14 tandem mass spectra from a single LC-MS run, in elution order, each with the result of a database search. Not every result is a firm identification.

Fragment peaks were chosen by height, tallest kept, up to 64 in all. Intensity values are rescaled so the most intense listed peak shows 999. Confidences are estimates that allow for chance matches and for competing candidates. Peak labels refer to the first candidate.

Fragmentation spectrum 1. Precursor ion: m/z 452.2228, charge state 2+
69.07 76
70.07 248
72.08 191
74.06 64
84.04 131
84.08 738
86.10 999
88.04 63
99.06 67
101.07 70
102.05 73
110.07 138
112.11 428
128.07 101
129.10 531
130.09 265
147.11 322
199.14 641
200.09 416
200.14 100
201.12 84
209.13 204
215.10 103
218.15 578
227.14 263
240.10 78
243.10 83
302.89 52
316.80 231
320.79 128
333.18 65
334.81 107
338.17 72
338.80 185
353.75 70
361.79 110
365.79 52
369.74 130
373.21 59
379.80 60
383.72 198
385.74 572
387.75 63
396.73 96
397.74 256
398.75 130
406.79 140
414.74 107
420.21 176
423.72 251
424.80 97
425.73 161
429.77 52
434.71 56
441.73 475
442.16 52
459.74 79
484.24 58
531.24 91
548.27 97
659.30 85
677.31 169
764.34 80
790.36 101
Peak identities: 84.04 is immonium E-18, 84.08 is immonium K-17, 86.10 is immonium L/I, 88.04 is immonium D, 101.07 is immonium Q, 102.05 is immonium E, 112.11 is a1, 129.10 is y1-18, 130.09 is y1-17, 147.11 is y1, 199.14 is a2, 200.14 is y2-18, 201.12 is y2-17, 209.13 is b2-18, 218.15 is y2, 227.14 is b2, 333.18 is y3, 338.17 is b3-18, 420.21 is y4, 484.24 is b4, 531.24 is y5-17, 548.27 is y5, 659.30 is y6-18, 677.31 is y6, 764.34 is y7
Peptide: (+26)-ISEQSDAK
Confidence: 85%
PTMs: an acetaldehyde adduct on the N-terminus
Backbone bonds with an ion: 7 of 7

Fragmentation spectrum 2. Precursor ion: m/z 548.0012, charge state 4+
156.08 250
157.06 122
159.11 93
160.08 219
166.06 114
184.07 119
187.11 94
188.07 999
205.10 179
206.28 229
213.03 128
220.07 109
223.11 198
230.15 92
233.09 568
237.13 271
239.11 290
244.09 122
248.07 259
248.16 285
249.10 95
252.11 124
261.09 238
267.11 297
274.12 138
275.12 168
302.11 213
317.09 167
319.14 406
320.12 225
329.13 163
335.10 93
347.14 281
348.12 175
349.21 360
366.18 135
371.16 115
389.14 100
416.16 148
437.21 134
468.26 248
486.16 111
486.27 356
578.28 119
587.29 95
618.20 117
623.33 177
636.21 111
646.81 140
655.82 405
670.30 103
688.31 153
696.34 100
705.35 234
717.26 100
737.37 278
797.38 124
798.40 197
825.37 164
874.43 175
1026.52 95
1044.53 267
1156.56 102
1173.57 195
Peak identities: 156.08 is a2, 159.11 is SV-28 internal, 166.06 is b2-18, 184.07 is b2, 187.11 is SV internal, 205.10 is S(-h2o)Y-28 internal, 220.07 is SC(cam)-28 internal, 230.15 is y2-18, 233.09 is S(-h2o)Y internal, 237.13 is VH internal, 239.11 is HT internal, 248.07 is SC(cam) internal, 248.16 is y2, 249.10 is HE-18 internal, 252.11 is HN internal, 267.11 is HE internal, 275.12 is HH internal, 302.11 is S(-h2o)YS-18 internal, 317.09 is SC(cam)S-18 internal, 319.14 is a3, 320.12 is S(-h2o)YS internal, 329.13 is b3-18, 335.10 is SC(cam)S internal, 347.14 is b3, 349.21 is y3, 366.18 is VHE internal, 416.16 is b4-18, 437.21 is HEGL internal, 468.26 is y4-18, 486.27 is y4, 578.28 is y10-18^2, 587.29 is y10^2, 623.33 is y5, 646.81 is y11-18^2, 655.82 is y11^2, 705.35 is y12^2, 737.37 is y6, 798.40 is y14^2, 874.43 is y7, 1026.52 is y9-18, 1044.53 is y9, 1156.56 is y10-17, 1173.57 is y10
Peptide: NS(-h2o)YSC(cam)SVVHEGLHNHHTTK
Confidence: 80%
Competing matches: NSYS(-h2o)C(cam)SVVHEGLHNHHTTK, probability 10%

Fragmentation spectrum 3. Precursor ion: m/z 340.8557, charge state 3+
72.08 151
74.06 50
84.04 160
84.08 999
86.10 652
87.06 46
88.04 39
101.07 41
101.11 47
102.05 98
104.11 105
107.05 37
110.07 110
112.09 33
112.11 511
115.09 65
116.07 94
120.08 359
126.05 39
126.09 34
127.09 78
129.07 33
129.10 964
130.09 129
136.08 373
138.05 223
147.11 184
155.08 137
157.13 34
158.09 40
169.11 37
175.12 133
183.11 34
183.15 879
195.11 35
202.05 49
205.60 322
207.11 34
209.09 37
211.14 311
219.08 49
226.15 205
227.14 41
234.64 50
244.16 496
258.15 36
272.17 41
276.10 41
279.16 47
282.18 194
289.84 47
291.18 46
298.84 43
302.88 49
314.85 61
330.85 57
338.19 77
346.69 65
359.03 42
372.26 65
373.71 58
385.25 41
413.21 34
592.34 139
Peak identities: 74.06 is y1^2, 84.08 is immonium K-17, 86.10 is immonium L/I, 101.11 is immonium K, 129.10 is y1-18, 130.09 is y1-17, 136.08 is immonium Y, 147.11 is y1, 183.15 is a2, 211.14 is b2, 226.15 is y2-18, 227.14 is y2-17, 244.16 is y2, 276.10 is AM(ox)G internal, 282.18 is b3, 372.26 is y3, 592.34 is y5
Peptide: (+26)-ALAM(ox)GYKPK
Confidence: 85%
PTMs: an acetaldehyde adduct on the N-terminus and oxidation on M4
Backbone bonds with an ion: 6 of 8

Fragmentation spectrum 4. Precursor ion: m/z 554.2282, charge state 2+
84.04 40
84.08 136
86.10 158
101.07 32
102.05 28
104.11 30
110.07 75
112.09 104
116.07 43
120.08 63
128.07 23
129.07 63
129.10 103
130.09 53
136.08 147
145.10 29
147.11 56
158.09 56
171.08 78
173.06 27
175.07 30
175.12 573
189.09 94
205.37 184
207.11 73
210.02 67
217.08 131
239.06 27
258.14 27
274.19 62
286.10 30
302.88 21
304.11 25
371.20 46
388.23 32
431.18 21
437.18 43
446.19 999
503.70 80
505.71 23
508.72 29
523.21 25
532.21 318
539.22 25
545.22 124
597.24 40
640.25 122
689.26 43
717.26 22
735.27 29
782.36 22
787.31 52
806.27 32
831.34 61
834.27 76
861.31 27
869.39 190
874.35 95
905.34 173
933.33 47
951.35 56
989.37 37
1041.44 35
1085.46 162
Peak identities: 112.09 is immonium R-17, 120.08 is immonium F, 158.09 is y1-17, 175.12 is y1, 239.06 is b2, 274.19 is y2, 371.20 is y3-17, 388.23 is y3, 503.70 is y8^2, 545.22 is precursor-18^2, 782.36 is y6, 806.27 is a7, 834.27 is b7, 869.39 is y7, 905.34 is a8, 933.33 is b8, 989.37 is y8-17
Peptide: TDSFSC(cam)NVR plus a sodium ion in place of a proton (+21.982 Da), site not determined
Confidence: 90%

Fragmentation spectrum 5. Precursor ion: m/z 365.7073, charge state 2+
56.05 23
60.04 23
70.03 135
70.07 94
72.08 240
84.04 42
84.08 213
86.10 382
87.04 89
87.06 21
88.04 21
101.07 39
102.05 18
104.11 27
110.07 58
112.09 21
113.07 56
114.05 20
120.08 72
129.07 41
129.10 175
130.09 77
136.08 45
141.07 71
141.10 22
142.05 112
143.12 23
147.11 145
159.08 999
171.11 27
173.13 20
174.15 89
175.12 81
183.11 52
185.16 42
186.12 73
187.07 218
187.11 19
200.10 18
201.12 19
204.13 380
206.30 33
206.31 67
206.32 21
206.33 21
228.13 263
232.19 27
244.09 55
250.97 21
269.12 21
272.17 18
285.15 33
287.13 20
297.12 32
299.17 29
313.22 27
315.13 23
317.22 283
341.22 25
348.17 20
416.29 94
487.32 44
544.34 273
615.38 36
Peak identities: 72.08 is immonium V, 84.08 is immonium K-17, 86.10 is immonium L/I, 88.04 is a1, 101.07 is AG-28 internal, 129.07 is AG internal, 129.10 is y1-18, 130.09 is y1-17, 143.12 is AV-28 internal, 147.11 is y1, 159.08 is a2, 171.11 is AV internal, 186.12 is y2-18, 187.07 is b2, 187.11 is y2-17, 200.10 is AGA internal, 204.13 is y2, 228.13 is GAV internal, 244.09 is b3, 287.13 is a4, 297.12 is b4-18, 299.17 is AGAV internal, 315.13 is b4, 317.22 is y3, 341.22 is GAVI internal, 416.29 is y4, 487.32 is y5, 544.34 is y6, 615.38 is y7
Peptide: N(deam)AGAVIGK
Confidence: 99%
PTMs: deamidation on N1
Backbone bonds with an ion: 7 of 7

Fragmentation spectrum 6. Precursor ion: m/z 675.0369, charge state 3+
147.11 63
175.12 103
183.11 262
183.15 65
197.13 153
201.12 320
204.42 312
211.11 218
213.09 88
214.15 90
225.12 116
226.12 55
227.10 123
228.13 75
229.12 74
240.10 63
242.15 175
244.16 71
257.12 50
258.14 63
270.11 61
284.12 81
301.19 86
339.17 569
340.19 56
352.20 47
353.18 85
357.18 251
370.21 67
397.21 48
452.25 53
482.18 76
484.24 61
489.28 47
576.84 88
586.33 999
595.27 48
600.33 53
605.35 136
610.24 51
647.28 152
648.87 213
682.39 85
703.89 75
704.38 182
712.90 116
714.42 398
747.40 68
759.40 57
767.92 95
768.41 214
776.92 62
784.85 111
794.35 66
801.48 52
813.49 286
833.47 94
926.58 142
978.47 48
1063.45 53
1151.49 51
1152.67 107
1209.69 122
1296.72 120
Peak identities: 147.11 is y1, 201.12 is a2, 211.11 is b2-18, 226.12 is PGA internal, 229.12 is b2, 339.17 is b3-18, 357.18 is b3, 370.21 is QLQ internal, 452.25 is b4-18, 600.33 is y12^2, 648.87 is y13^2, 703.89 is y14-18^2, 704.38 is y14-17^2, 712.90 is y14^2, 767.92 is y15-18^2, 768.41 is y15-17^2, 776.92 is y15^2, 833.47 is y16^2, 1296.72 is y13
Peptide: Q(deam)VQLQQPGAELVRPGSSVK with an M+1 precursor
Confidence: 90%
PTMs: deamidation on Q1
Backbone bonds with an ion: 7 of 18

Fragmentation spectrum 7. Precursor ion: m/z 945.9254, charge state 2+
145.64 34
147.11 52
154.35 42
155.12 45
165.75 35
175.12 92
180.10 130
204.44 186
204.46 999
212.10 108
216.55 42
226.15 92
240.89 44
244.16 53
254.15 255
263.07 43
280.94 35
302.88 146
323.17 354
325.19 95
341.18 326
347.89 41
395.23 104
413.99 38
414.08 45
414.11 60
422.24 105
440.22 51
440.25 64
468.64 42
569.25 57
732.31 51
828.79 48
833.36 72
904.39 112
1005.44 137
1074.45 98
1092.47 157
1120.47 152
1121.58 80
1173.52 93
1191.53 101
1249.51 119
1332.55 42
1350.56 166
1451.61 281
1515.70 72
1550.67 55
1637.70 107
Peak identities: 175.12 is y1, 226.15 is a2, 254.15 is b2, 323.17 is b3-18, 341.18 is b3, 422.24 is b4-18, 440.25 is b4, 569.25 is y4, 732.31 is y5, 833.36 is y6, 904.39 is y7, 1005.44 is y8, 1120.47 is y9, 1249.51 is y10, 1332.55 is y11-18, 1350.56 is y11, 1451.61 is y12, 1550.67 is y13, 1637.70 is y14
Peptide: (+26)-LNSVTTEDTATYYC(cam)AR
Confidence: 85%
PTMs: an acetaldehyde adduct on the N-terminus and carbamidomethylation on C14
Backbone bonds with an ion: 12 of 15

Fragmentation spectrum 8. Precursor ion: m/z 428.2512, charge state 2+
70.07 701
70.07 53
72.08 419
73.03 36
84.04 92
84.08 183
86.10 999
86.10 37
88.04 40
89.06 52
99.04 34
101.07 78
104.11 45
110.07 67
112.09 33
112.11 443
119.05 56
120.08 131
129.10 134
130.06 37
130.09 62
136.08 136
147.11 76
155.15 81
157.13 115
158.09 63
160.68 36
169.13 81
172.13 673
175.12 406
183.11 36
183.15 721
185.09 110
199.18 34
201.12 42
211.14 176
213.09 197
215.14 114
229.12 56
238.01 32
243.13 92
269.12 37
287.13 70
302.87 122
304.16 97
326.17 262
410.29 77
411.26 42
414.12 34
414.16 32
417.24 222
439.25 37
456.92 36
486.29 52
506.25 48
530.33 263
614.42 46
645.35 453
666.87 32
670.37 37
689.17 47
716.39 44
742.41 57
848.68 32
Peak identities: 84.04 is immonium E-18, 86.10 is immonium L/I, 88.04 is immonium D, 112.09 is immonium R-17, 112.11 is a1, 158.09 is y1-17, 175.12 is y1, 183.15 is a2, 201.12 is DL-28 internal, 211.14 is b2, 215.14 is IE-28 internal, 229.12 is DL internal, 243.13 is IE internal, 287.13 is y2-17, 304.16 is y2, 326.17 is b3, 411.26 is a4, 417.24 is y3, 439.25 is b4, 530.33 is y4, 645.35 is y5, 716.39 is y6
Peptide: (+26)-LADLIER
Confidence: 85%
PTMs: an acetaldehyde adduct on the N-terminus
Backbone bonds with an ion: 6 of 6

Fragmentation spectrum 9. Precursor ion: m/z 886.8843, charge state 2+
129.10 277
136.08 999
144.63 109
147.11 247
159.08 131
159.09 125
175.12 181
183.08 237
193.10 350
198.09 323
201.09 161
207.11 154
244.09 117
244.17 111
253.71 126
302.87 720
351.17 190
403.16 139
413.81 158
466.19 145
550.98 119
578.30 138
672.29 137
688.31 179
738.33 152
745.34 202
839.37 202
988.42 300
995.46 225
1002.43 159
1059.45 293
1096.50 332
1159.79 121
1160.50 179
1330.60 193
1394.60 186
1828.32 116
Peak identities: 129.10 is y1-18, 136.08 is immonium Y, 147.11 is y1, 159.08 is b2, 159.09 is immonium W, 198.09 is b3-18, 466.19 is b5, 578.30 is y4, 839.37 is y6, 995.46 is y8-64, 1002.43 is y7, 1059.45 is y8, 1096.50 is y9-64, 1160.50 is y9, 1330.60 is y11-64, 1394.60 is y11
Peptide: ASGYSFTGYNM(ox)NW(diox)VK
Confidence: 85%
PTMs: oxidation on M11 and dioxidation on W13
Backbone bonds with an ion: 9 of 14

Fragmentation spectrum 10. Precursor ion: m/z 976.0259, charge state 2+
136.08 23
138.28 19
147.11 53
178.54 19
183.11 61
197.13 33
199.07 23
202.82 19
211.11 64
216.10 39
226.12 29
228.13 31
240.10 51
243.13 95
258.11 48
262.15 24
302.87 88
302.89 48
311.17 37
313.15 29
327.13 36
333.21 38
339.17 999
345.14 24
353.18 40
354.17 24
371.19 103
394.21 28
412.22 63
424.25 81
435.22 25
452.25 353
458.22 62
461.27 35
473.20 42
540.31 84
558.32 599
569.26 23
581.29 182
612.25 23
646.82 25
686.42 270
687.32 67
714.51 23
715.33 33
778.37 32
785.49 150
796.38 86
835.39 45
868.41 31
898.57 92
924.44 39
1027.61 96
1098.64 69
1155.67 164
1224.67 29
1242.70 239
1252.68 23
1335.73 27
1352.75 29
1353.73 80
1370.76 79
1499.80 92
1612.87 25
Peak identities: 147.11 is y1, 211.11 is b2-18, 216.10 is QS internal, 226.12 is PGA internal, 228.13 is VQ internal, 240.10 is Q(-nh3)Q internal, 243.13 is EL internal, 258.11 is GAE internal, 313.15 is PGAS internal, 327.13 is Q(-nh3)QS internal, 333.21 is y3, 339.17 is b3-18, 345.14 is SGAE internal, 353.18 is QLQ(-nh3) internal, 371.19 is GAEL internal, 412.22 is PGASV internal, 452.25 is b4-18, 461.27 is y5, 540.31 is y6-18, 558.32 is y6, 581.29 is b5, 686.42 is y7, 778.37 is b7-18, 785.49 is y8, 796.38 is b7, 835.39 is b8-18, 898.57 is y9, 924.44 is b9, 1027.61 is y10, 1098.64 is y11, 1155.67 is y12, 1242.70 is y13, 1352.75 is y14-18, 1353.73 is y14-17, 1370.76 is y14
Peptide: EVQLQ(-nh3)QSGAELVKPGASVK
Confidence: 70%

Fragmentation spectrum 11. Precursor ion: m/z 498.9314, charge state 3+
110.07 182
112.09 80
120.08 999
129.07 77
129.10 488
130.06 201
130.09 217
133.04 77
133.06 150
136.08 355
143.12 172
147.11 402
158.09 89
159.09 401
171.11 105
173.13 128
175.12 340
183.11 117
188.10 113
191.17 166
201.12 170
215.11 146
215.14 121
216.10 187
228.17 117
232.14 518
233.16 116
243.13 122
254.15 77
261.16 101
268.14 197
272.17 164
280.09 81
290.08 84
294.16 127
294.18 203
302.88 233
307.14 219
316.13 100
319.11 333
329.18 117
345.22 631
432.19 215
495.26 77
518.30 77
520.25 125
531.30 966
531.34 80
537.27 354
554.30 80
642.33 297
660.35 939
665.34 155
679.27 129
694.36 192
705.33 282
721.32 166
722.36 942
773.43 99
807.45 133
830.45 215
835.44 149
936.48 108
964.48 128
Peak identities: 112.09 is immonium R-17, 143.12 is GL-28 internal, 158.09 is y1-17, 159.09 is immonium W, 171.11 is GL internal, 175.12 is y1, 215.11 is y2-17, 215.14 is LE-28 internal, 232.14 is y2, 243.13 is LE internal, 294.16 is b2-17, 316.13 is EW internal, 345.22 is y3, 520.25 is b4-17, 531.30 is y4, 537.27 is b4, 642.33 is y5-18, 660.35 is y5, 665.34 is b5, 694.36 is a6, 705.33 is b6-17, 722.36 is b6, 773.43 is y6, 807.45 is a7, 830.45 is y7, 835.44 is b7, 936.48 is a8, 964.48 is b8
Peptide: (+26)-QRPEQGLEWIGR
Confidence: 75%

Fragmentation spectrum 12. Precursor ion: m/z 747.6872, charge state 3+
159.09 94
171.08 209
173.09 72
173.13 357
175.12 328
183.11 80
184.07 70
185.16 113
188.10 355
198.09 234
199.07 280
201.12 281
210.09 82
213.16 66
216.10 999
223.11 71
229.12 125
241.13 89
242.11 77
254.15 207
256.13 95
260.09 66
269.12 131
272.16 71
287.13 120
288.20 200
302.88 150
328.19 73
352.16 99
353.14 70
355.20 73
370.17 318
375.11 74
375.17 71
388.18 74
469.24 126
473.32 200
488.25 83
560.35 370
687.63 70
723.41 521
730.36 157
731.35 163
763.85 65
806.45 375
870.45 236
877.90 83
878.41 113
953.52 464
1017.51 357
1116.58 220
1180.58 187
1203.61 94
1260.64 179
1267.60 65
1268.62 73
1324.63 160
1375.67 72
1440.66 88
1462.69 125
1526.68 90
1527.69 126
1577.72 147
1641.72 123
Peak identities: 173.09 is TA internal, 173.13 is TV-28 internal, 175.12 is y1, 183.11 is TV-18 internal, 185.16 is VL-28 internal, 188.10 is a2, 198.09 is b2-18, 199.07 is b2-17, 201.12 is TV internal, 213.16 is VL internal, 216.10 is b2, 229.12 is LD internal, 254.15 is ATV-18 internal, 260.09 is SDG internal, 269.12 is b3-18, 272.16 is ATV internal, 287.13 is b3, 288.20 is y2, 328.19 is VLD internal, 370.17 is b4-18, 375.11 is DSDG internal, 388.18 is b4, 469.24 is b5-18, 473.32 is y3, 560.35 is y4, 723.41 is y5, 763.85 is y12^2, 806.45 is y6-64, 870.45 is y6, 877.90 is y14^2, 878.41 is y14^2 iso1, 953.52 is y7-64, 1017.51 is y7, 1116.58 is y8-64, 1180.58 is y8, 1203.61 is y9-64, 1260.64 is y10-64, 1324.63 is y10, 1375.67 is y11-64, 1462.69 is y12-64, 1526.68 is y12, 1527.69 is y12 iso1, 1577.72 is y13-64, 1641.72 is y13
Peptide: NTATVLDSDGSYFM(ox)YSK(cam)LR
Confidence: 90%
PTMs: oxidation on M14 and carbamidomethylation on K17
Backbone bonds with an ion: 15 of 18

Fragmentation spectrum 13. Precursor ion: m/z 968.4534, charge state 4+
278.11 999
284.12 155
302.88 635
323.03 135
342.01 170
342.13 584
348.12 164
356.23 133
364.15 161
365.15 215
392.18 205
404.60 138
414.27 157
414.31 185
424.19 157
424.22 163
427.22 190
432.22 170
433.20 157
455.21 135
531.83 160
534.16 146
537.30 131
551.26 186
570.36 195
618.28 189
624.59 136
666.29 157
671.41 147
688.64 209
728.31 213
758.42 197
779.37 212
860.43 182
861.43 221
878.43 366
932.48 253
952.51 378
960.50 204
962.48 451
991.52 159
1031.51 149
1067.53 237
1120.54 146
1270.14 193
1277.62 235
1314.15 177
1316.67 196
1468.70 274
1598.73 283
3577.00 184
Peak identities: 342.13 is PED internal, 356.23 is b3, 364.15 is TDF internal, 392.18 is DIY internal, 424.22 is y3, 455.21 is PEDI internal, 537.30 is y4, 570.36 is b5, 618.28 is PEDIY internal, 671.41 is b6, 952.51 is y8, 962.48 is b8, 1067.53 is y9, 1277.62 is b11, 1468.70 is y12
Peptide: KQVTLTC(cam)MVTDFMPEDIYVEWTNN(deam)GKTELNYK with an M+2 precursor
Confidence: 90%
PTMs: carbamidomethylation on C7 and deamidation on N24
Backbone bonds with an ion: 10 of 31

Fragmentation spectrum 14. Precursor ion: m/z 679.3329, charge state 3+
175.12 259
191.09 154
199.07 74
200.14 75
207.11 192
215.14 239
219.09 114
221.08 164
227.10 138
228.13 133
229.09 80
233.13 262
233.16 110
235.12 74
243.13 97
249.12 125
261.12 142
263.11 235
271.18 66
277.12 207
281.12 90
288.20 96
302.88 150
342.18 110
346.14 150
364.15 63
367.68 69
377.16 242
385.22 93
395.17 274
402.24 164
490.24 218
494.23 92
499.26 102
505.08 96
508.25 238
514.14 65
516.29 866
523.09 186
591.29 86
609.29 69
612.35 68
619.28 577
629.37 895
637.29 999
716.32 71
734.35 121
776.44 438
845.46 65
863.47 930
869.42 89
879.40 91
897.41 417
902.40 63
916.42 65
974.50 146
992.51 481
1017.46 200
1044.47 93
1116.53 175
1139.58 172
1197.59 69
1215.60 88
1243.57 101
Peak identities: 175.12 is y1, 200.14 is NL-28 internal, 215.14 is LE-28 internal, 227.10 is EP internal, 228.13 is NL internal, 229.09 is NN internal, 233.13 is PY-28 internal, 243.13 is LE internal, 249.12 is FE-28 internal, 261.12 is PY internal, 263.11 is b2-18, 271.18 is y2-17, 277.12 is FE internal, 281.12 is b2, 288.20 is y2, 342.18 is INN internal, 346.14 is FES-18 internal, 364.15 is FES internal, 367.68 is b6^2, 377.16 is b3-18, 385.22 is y3-17, 395.17 is b3, 402.24 is y3, 490.24 is b4-18, 494.23 is HNLE internal, 499.26 is y4-17, 508.25 is b4, 516.29 is y4, 609.29 is a5, 612.35 is y5-17, 619.28 is b5-18, 629.37 is y5, 637.29 is b5, 734.35 is b6, 776.44 is y6, 845.46 is y7-18, 863.47 is y7, 869.42 is a7, 879.40 is b7-18, 897.41 is b7, 974.50 is y8-18, 992.51 is y8, 1044.47 is b8, 1139.58 is y9
Peptide: (ac)-THNLEPYFESFINNLR
Confidence: 90%
PTMs: acetylation on the N-terminus
Backbone bonds with an ion: 14 of 15

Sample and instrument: Taxon: Mus musculus. Recorded for this sample: genotype: wild type; treatment: IgG control pull-down. Peptides were produced with trypsin as the protease. For these measurements the instrument was Q Exactive and fragmentation was done by HCD.